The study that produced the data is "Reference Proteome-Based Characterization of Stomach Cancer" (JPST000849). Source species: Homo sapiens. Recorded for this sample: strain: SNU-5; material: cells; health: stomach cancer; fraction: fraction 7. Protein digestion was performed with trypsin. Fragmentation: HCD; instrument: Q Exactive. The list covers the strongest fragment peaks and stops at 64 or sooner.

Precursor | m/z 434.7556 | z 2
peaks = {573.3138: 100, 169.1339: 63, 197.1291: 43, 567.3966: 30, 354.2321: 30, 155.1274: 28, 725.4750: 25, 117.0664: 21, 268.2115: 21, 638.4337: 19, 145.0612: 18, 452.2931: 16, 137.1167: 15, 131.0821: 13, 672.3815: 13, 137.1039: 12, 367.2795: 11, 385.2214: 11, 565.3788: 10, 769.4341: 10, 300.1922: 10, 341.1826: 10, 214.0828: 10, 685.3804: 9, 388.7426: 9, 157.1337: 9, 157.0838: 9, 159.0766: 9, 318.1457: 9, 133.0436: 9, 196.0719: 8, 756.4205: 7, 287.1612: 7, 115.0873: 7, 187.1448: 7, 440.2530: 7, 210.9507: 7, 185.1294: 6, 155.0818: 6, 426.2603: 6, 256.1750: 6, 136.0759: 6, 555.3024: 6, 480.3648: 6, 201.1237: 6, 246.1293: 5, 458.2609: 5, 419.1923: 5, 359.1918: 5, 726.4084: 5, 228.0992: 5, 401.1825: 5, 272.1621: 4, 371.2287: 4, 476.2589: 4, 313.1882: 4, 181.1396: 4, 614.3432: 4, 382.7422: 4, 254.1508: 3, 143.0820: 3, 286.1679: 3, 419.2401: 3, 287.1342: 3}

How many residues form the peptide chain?
8 residues.

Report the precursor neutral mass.
Using (m/z − 1.00728) × 2, the mass is 867.497 Da.

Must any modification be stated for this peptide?
Yes, the peptide is modified: a heavy SILAC label on K8.

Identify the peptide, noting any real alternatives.
VPVPGYTK(+8.01) (99%)

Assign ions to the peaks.
y1 155.1274
y2 256.1750
y3 419.2401
y4 476.2589
y5 573.3138
y5^2 287.1612
y6 672.3815
y7 769.4341
y7^2 385.2214
b2 197.1291
y1-H2O 137.1167
y5-H2O 555.3024
a2 169.1339
int(VPG) 254.1508
int(PGY) 318.1457
int(PGYT) 419.1923
Y immonium 136.0759